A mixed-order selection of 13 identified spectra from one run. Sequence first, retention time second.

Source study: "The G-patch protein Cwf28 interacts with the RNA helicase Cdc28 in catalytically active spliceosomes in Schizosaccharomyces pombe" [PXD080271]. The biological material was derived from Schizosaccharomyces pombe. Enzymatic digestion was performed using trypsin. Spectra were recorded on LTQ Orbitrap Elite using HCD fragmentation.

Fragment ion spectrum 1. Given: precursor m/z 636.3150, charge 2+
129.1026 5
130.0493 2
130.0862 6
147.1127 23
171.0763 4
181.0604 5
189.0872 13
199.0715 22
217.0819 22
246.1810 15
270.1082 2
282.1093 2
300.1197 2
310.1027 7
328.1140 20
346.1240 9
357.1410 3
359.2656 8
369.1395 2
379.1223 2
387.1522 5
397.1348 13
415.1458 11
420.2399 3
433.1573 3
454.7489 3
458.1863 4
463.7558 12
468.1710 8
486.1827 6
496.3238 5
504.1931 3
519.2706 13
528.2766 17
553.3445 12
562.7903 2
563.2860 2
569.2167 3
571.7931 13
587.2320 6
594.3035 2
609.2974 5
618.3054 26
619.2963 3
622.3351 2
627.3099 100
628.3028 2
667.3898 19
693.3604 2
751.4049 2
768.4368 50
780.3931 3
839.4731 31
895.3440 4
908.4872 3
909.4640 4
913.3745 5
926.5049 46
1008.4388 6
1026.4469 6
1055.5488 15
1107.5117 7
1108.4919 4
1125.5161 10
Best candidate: ESESATNGHLVK [confident]
Matched peaks: y1 147.11, y2 246.18, y3 359.27, y4 496.32, y5 553.34, y6 667.39, y7 768.44, y8 839.47, y8++ 420.24, y9 926.50, y9++ 463.76, y10 1055.55, y10++ 528.28, y11++ 571.79, b2 217.08, b3 346.12, b4 433.16, b5 504.19, b10 1026.45, b11 1125.52, y1-H2O 129.10, y1-NH3 130.09, y7-NH3 751.40, y9-H2O 908.49, y9-H2O++ 454.75, y10-H2O++ 519.27, y11-H2O++ 562.79, b2-H2O 199.07, b3-H2O 328.11, b4-H2O 415.15, b5-H2O 486.18, b6-H2O 587.23, b10-H2O 1008.44, b11-H2O 1107.51, b11-NH3 1108.49, a2 189.09, precursor-H2O++ 627.31
RT: 29.9 min

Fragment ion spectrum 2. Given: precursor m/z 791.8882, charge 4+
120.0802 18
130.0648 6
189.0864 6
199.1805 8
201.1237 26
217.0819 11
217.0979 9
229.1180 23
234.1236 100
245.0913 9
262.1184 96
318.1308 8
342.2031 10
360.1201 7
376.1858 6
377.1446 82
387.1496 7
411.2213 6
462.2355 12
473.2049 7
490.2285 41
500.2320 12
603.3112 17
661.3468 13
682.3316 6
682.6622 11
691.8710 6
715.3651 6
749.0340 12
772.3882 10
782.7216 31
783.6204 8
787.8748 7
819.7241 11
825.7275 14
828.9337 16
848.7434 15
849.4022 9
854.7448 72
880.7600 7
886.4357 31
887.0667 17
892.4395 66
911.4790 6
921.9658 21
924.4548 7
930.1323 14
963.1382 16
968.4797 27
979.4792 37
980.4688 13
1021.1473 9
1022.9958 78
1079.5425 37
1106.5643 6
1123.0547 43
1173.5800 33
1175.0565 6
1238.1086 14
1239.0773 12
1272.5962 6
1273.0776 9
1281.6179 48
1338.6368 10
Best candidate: NFDIISETSLSDADLNEFNKHISVGWGR [confident]
Matched peaks: y6 661.35, y8 911.48, y12++ 715.37, y13++ 772.39, y14++ 828.93, y15++ 886.44, y16++ 921.97, y17++ 979.48, y18++ 1023.00, y18+++ 682.33, y19++ 1079.54, y20++ 1123.05, y20+++ 749.03, y21++ 1173.58, y21+++ 782.72, y22++ 1238.11, y22+++ 825.73, y23++ 1281.62, y23+++ 854.74, y24+++ 892.44, y25+++ 930.13, y26+++ 968.48, b2 262.12, b3 377.14, b4 490.23, b5 603.31, y23-H2O++ 1272.60, b2-NH3 245.09, b3-NH3 360.12, b4-NH3 473.20, a2 234.12, a4 462.24, TS internal 189.09, IS internal 201.12, SE internal 217.08, DI internal 229.12, SET internal 318.13, DII internal 342.20, FDI internal 376.19, F immonium 120.08, y18+++ M+1 682.66
RT: 65.6 min

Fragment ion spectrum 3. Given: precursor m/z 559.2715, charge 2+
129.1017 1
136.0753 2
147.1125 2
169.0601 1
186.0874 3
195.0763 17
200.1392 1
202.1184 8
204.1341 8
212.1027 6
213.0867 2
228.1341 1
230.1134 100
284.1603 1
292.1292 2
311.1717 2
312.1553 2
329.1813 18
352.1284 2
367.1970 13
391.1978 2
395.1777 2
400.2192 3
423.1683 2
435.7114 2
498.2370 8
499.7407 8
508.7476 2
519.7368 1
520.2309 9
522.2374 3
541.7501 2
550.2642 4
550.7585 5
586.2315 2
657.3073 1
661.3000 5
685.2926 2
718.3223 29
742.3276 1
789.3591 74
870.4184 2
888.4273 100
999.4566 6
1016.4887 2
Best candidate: TQVAGYMYGK [confident]
Matched peaks: y1 147.11, y2 204.13, y3 367.20, y4 498.24, y5 661.30, y6 718.32, y7 789.36, y8 888.43, y9 1016.49, y9++ 508.75, b2 230.11, b3 329.18, b4 400.22, y1-H2O 129.10, y9-NH3 999.46, b2-H2O 212.10, b2-NH3 213.09, b3-H2O 311.17, b3-NH3 312.16, a2 202.12, precursor-H2O++ 550.26, precursor-NH3++ 550.76, QV-CO internal 200.14, QV internal 228.13, AGY internal 292.13, VAGY internal 391.20, AGYM internal 423.17, Y immonium 136.08
RT: 42.3 min

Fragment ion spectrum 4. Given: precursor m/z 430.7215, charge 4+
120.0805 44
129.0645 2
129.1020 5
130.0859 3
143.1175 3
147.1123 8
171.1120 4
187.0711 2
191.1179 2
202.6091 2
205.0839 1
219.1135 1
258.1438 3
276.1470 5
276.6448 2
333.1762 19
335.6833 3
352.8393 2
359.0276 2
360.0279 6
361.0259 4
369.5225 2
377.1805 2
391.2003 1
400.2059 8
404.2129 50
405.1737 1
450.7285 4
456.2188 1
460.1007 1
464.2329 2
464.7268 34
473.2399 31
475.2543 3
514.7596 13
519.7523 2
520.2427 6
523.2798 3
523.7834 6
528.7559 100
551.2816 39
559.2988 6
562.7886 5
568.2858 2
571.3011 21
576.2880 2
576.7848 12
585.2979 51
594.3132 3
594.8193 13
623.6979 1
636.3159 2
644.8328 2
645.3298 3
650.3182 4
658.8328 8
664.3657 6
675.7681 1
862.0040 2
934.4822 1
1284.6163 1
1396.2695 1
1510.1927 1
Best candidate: REIRDEEQLFAGEK [confident]
Matched peaks: y1 147.11, y3 333.18, y4 404.21, y4++ 202.61, y5 551.28, y5++ 276.15, y6 664.37, b5++ 335.68, b6++ 400.21, b7++ 464.73, b8++ 528.76, b8+++ 352.84, b9++ 585.30, b10++ 658.83, y1-H2O 129.10, y1-NH3 130.09, y2-H2O 258.14, b3-H2O++ 191.12, b6-H2O++ 391.20, b8-H2O++ 519.75, b8-NH3++ 520.24, b9-H2O++ 576.29, b9-NH3++ 576.78, b10-NH3++ 650.32, AG internal 129.06, GE internal 187.07, FA internal 219.11, FAGE internal 405.17, F immonium 120.08
RT: 41.1 min

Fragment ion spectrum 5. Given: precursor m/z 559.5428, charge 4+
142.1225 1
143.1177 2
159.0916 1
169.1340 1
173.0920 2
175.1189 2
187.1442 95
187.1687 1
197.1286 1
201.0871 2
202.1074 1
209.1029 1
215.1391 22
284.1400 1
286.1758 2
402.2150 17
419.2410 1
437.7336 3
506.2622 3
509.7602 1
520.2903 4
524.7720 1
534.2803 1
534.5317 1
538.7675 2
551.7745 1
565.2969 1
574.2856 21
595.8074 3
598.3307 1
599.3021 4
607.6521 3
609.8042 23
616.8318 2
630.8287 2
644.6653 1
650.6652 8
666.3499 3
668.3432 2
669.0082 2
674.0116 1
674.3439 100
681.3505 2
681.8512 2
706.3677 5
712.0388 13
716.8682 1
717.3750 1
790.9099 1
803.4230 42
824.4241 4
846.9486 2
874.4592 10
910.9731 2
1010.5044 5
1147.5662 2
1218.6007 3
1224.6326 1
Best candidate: TLAEQIRPEWHAPWTLMR [confident]
Matched peaks: y1 175.12, y3 419.24, y4 520.29, y5 706.37, y6 803.42, y6++ 402.22, y7 874.46, y7++ 437.73, y8++ 506.26, y9++ 599.30, y13++ 846.95, y14++ 910.97, y14+++ 607.65, y15+++ 650.67, y16+++ 674.34, y17+++ 712.04, y17++++ 534.28, b2 215.14, b3 286.18, b10 1224.63, b11++ 681.35, b12++ 716.87, b2-H2O 197.13, a2 187.14, AE-CO internal 173.09, AE internal 201.09, HA internal 209.10, PW internal 284.14, W immonium 159.09, y17++++ M+1 534.53, b11++ M+1 681.85, b12++ M+1 717.38
RT: 58.2 min

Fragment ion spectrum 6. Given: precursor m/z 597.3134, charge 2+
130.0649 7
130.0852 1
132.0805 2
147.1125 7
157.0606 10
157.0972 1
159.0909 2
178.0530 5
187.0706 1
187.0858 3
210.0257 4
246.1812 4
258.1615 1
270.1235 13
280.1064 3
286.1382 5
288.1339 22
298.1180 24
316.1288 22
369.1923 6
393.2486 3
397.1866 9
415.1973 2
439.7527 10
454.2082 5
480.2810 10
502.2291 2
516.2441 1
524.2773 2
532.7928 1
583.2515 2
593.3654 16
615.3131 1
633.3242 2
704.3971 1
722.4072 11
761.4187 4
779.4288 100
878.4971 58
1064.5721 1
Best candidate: EWVGELSFVK [confident]
Matched peaks: y1 147.11, y2 246.18, y3 393.25, y4 480.28, y5 593.37, y6 722.41, y7 779.43, y8 878.50, y8++ 439.75, y9 1064.57, y9++ 532.79, b2 316.13, b3 415.20, y1-NH3 130.09, y6-H2O 704.40, y7-H2O 761.42, y9-NH3++ 524.28, b2-H2O 298.12, b3-H2O 397.19, b4-H2O 454.21, b5-H2O 583.25, a2 288.13, VG internal 157.10, GE internal 187.07, VGE internal 286.14, W immonium 159.09
RT: 60.6 min

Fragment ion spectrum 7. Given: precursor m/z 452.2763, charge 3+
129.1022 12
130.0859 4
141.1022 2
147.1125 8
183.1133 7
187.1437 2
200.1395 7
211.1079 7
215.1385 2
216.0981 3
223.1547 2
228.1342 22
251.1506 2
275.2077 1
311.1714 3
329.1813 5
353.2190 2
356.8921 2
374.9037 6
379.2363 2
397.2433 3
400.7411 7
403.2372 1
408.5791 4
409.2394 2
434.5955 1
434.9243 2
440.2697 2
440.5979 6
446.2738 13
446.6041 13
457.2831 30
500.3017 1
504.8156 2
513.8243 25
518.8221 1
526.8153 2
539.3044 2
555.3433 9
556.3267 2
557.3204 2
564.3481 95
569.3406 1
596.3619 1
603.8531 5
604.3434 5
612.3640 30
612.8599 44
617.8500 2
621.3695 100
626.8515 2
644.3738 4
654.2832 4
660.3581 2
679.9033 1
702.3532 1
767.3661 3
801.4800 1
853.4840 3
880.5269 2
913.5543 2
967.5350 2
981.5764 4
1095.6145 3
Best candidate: INTLIRPNGTKK [confident]
Matched peaks: y1 147.11, y2 275.21, y6 644.37, y7++ 400.74, y8 913.55, y8++ 457.28, y9++ 513.82, y10++ 564.35, y11++ 621.37, b2 228.13, b3 329.18, y1-H2O 129.10, y1-NH3 130.09, y9-H2O++ 504.82, y11-H2O++ 612.36, y11-NH3++ 612.86, b2-NH3 211.11, b3-H2O 311.17, a2 200.14, precursor-H2O+++ 446.27, precursor-NH3+++ 446.60, TL-CO internal 187.14, TL internal 215.14, NT internal 216.10
RT: 32.1 min

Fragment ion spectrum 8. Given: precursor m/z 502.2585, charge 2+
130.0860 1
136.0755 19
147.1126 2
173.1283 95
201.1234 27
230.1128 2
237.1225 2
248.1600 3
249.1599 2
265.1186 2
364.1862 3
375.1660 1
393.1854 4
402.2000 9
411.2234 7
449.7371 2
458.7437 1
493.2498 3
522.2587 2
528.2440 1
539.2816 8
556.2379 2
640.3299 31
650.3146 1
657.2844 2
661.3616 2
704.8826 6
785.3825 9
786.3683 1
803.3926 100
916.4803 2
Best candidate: SLYTQYTK [confident]
Matched peaks: y1 147.11, y2 248.16, y3 411.22, y4 539.28, y5 640.33, y6 803.39, y6++ 402.20, y7 916.48, y7++ 458.74, b2 201.12, b3 364.19, y1-NH3 130.09, y4-NH3 522.26, y6-H2O 785.38, y6-NH3 786.37, y7-H2O++ 449.74, a2 173.13, precursor-H2O++ 493.25, TQ internal 230.11, YT-CO internal 237.12, YT internal 265.12, YTQY internal 556.24, Y immonium 136.08
RT: 41.5 min

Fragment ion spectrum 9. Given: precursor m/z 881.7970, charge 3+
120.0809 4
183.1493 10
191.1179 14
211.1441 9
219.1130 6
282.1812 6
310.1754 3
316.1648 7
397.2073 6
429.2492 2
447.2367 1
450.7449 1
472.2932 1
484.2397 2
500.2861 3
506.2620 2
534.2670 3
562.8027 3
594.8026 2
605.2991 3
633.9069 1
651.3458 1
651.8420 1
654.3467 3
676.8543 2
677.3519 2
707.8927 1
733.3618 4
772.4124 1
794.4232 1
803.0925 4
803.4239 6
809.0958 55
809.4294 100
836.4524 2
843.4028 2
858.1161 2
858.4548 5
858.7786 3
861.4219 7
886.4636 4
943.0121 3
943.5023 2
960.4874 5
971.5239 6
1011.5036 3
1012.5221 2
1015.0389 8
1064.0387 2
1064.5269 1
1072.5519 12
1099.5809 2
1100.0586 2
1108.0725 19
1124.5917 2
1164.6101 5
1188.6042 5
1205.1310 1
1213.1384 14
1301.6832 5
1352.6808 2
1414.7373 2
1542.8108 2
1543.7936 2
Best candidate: AFPLADSGLTQQILDLVQQASHYK [confident]
Matched peaks: y2 310.18, y3 447.24, y4 534.27, y5 605.30, y6 733.36, y7 861.42, y8 960.49, y10 1188.60, y10++ 594.80, y11 1301.68, y11++ 651.35, y12++ 707.89, y13 1542.81, y15++ 886.46, y16++ 943.01, y17++ 971.52, y18++ 1015.04, y19++ 1072.55, y20++ 1108.07, y21++ 1164.61, y22++ 1213.14, y22+++ 809.10, y23+++ 858.12, b2 219.11, b3 316.16, b4 429.25, b5 500.29, y7-H2O 843.40, y19-NH3++ 1064.04, a2 191.12, a5 472.29, PLA internal 282.18, PLAD internal 397.21, PLADS internal 484.24, F immonium 120.08, y11++ M+1 651.84, y22+++ M+1 809.43, y23+++ M+1 858.45
RT: 78.8 min

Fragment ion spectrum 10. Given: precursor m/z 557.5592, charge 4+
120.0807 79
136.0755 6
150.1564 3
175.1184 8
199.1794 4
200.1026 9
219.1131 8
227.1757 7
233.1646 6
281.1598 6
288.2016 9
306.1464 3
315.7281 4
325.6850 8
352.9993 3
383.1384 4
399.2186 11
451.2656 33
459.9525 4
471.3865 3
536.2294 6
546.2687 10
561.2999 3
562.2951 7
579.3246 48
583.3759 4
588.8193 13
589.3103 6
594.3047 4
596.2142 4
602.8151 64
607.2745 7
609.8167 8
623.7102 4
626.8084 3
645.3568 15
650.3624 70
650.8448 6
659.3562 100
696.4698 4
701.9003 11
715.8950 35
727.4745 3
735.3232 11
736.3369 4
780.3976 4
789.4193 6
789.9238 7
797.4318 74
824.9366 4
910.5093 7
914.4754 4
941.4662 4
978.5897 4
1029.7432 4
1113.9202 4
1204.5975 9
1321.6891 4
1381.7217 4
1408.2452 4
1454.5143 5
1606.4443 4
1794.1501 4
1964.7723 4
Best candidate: YDKEAQKEVLIIFAQYLR [confident]
Matched peaks: y1 175.12, y2 288.20, y3 451.27, y4 579.32, y5 650.36, y5++ 325.69, y6 797.43, y6++ 399.22, y7 910.51, b4 536.23, b5 607.27, b6 735.32, b9++ 546.27, b10 1204.60, b10++ 602.82, b11++ 659.36, b12++ 715.90, b13++ 789.42, b14++ 824.94, y4-NH3 562.30, y6-NH3 780.40, b10-NH3++ 594.30, b11-NH3++ 650.84, LI-CO internal 199.18, AQ internal 200.10, FA internal 219.11, LI internal 227.18, F immonium 120.08, Y immonium 136.08, b13++ M+1 789.92
RT: 66.7 min

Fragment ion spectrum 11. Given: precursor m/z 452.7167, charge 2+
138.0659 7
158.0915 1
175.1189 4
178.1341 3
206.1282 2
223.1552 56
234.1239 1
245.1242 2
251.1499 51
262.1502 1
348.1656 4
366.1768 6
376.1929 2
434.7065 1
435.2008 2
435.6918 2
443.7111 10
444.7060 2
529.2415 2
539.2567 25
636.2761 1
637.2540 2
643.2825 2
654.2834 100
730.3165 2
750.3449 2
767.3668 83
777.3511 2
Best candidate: HLDYNSR [confident]
Matched peaks: y1 175.12, y2 262.15, y3 376.19, y4 539.26, y5 654.28, y6 767.37, b2 251.15, b3 366.18, b4 529.24, b5 643.28, b6 730.32, y1-NH3 158.09, y2-NH3 245.12, y5-H2O 636.28, y5-NH3 637.25, y6-NH3 750.34, b3-H2O 348.17, a2 223.16, precursor-H2O++ 443.71
RT: 29.4 min

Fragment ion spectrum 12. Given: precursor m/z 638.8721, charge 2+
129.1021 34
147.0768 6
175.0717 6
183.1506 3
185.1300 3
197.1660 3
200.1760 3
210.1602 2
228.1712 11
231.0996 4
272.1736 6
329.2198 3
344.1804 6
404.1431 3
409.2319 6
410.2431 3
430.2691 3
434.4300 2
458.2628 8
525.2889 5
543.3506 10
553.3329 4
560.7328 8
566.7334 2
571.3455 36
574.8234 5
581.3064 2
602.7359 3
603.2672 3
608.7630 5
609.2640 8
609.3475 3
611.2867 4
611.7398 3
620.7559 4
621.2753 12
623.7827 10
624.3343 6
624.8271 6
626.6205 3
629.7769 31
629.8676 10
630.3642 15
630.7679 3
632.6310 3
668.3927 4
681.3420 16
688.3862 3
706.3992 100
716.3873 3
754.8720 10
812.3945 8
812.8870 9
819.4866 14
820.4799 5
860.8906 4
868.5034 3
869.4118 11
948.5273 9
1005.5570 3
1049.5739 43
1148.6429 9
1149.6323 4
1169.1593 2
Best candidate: KVTEIPTVHPR [confident]
Matched peaks: y2 272.17, y3 409.23, y5 609.35, y6 706.40, y7 819.49, y7++ 410.24, y8 948.53, y9 1049.57, y9++ 525.29, y10 1148.64, y10++ 574.82, b2 228.17, b3 329.22, b4 458.26, b5 571.35, b6 668.39, b8 868.50, b9 1005.56, y6-H2O 688.39, b2-H2O 210.16, b5-H2O 553.33, a2 200.18, a4 430.27, a5 543.35, precursor-H2O++ 629.87, precursor-NH3++ 630.36, TE internal 231.10, TEI internal 344.18
RT: 34.7 min

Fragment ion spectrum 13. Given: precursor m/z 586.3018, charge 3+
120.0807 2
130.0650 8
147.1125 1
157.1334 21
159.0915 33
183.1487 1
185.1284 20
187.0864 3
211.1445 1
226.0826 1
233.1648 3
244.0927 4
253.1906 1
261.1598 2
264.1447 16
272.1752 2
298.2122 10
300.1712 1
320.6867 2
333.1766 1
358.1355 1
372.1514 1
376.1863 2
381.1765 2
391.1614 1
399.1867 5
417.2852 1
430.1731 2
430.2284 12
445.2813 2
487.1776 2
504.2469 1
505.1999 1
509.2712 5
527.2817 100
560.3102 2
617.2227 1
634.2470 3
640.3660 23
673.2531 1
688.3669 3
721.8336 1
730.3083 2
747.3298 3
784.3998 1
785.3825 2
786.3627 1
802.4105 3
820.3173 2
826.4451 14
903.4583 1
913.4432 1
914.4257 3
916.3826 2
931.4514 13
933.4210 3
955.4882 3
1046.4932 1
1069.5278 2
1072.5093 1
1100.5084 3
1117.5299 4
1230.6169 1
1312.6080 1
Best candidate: ALLFDQNEWLPPGEK [confident]
Matched peaks: y1 147.11, y3 333.18, y4 430.23, y5 527.28, y5++ 264.14, y6 640.37, y6++ 320.69, y7 826.45, y8 955.49, y9 1069.53, y11 1312.61, b2 185.13, b3 298.21, b4 445.28, b5 560.31, b6 688.37, b7 802.41, b8 931.45, b9 1117.53, b10 1230.62, y5-H2O 509.27, y12-NH3++ 721.83, b7-H2O 784.40, b7-NH3 785.38, b8-H2O 913.44, b8-NH3 914.43, b9-NH3 1100.51, a2 157.13, a4 417.29, a8 903.46, LP-CO internal 183.15, LP internal 211.14, LF-CO internal 233.16, DQ internal 244.09, LF internal 261.16, WL-CO internal 272.18, WL internal 300.17, DQN internal 358.14, QNE internal 372.15, LFD internal 376.19, PPGE internal 381.18, FDQ internal 391.16, NEW internal 430.17, DQNE internal 487.18, LFDQ internal 504.25, FDQN internal 505.20, F immonium 120.08, W immonium 159.09
RT: 65.1 min